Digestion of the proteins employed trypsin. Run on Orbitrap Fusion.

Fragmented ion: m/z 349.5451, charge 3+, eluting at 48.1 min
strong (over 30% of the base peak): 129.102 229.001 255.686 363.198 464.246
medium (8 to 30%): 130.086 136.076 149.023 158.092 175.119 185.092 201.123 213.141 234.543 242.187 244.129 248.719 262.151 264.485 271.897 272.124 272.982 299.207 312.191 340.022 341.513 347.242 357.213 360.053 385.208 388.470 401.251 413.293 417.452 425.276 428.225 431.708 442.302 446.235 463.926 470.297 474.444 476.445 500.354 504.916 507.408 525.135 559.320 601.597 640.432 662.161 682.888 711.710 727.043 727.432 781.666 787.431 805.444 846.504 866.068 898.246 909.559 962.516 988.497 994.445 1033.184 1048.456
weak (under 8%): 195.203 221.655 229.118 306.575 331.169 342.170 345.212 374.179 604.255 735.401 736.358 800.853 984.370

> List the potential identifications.
IKDLLTTSR (0.99)

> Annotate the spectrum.
158.092  y1-NH3
175.119  y1
242.187  b2
262.151  y2
357.213  b3
363.198  y3
442.302  a4
446.235  y4-H2O
464.246  y4
470.297  b4
559.320  y5-H2O
787.431  y7-H2O
805.444  y7

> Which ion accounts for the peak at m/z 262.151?
The peak at m/z 262.151 is assigned to y2, which represents the last 2 residues (SR), charge 1+.